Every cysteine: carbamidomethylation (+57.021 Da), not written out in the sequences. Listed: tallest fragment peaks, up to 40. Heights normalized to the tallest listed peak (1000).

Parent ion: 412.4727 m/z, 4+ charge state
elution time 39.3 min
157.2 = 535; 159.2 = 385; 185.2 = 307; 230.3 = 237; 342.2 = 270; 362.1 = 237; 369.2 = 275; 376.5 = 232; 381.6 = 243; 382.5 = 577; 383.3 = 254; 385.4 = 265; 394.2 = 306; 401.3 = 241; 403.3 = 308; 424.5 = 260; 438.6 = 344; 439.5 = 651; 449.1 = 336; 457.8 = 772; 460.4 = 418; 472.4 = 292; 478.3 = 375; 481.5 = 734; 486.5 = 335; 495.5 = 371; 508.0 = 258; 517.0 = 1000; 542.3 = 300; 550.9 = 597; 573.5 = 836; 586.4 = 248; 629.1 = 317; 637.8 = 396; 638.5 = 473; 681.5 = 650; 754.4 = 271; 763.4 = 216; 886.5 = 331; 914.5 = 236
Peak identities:
157.2  a2
185.2  b2
376.5  y3
424.5  y7^2
472.4  y8-18^2
481.5  y8^2
508.0  y9-18^2
517.0  y9^2
573.5  y10^2
637.8  y11^2
681.5  y12^2
Call: ALTSELANARDETKK
Match probability: 99%
Mods: none
Molecular formula: C68H119N21O26
Intensity explained: 35%
Backbone bonds with an ion: 8 of 14
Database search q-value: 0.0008
Observed mass: 1645.862 Da

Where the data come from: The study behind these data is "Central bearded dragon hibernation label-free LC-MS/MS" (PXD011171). The sample originates from Pogona vitticeps. The digestion used trypsin. What were the spectra measured on? Orbitrap Fusion Lumos. Fragment masses are of low resolution, good to about 0.5 m/z.